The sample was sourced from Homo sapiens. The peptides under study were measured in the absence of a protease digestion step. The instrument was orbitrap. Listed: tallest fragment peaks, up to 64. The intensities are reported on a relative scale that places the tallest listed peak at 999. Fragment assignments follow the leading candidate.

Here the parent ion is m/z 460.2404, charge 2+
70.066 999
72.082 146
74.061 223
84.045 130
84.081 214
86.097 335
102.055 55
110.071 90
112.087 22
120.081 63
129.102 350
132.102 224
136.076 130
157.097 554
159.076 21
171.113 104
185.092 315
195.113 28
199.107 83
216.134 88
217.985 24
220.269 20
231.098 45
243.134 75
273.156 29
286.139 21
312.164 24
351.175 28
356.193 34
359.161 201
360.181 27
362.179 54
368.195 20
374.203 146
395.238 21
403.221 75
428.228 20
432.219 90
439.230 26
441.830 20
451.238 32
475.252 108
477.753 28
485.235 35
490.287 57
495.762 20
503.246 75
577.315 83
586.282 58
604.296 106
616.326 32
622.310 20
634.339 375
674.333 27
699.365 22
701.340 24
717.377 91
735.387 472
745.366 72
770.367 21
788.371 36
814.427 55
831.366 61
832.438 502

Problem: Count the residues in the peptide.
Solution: It has 9 residues.

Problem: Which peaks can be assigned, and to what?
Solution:
y1 +L	132.102
y4 +KTE	490.287
y5 +S	577.315
y6 +G	634.339
y7 +T	735.387
y7^2	368.195
y8 +P	832.438
b2 +SP	185.092
b3 +T	286.139
b8	788.371
y2-18	243.134
y6-18	616.326
y7-18	717.377
y8-18	814.427
b8-18	770.367
a2	157.097
prec-18^2	451.238
TG internal	159.076
PT-28 internal	171.113
PT internal	199.107
SK internal	216.134
TE internal	231.098
GSK internal	273.156
TGSK internal	374.203
immonium P	70.066
immonium T	74.061
immonium E-18	84.045
immonium K-17	84.081
immonium L/I	86.097
immonium E	102.055

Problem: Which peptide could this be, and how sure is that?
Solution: SPTGSKTEL
Confidence: 99%
Runners-up: nothing close

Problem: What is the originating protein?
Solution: Neurobeachin (NBEA, Q8NFP9), residues 1409 to 1417.

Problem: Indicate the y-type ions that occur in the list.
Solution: y1, y4, y5, y6, y7 and y8.

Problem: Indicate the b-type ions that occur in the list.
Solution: b2, b3 and b8.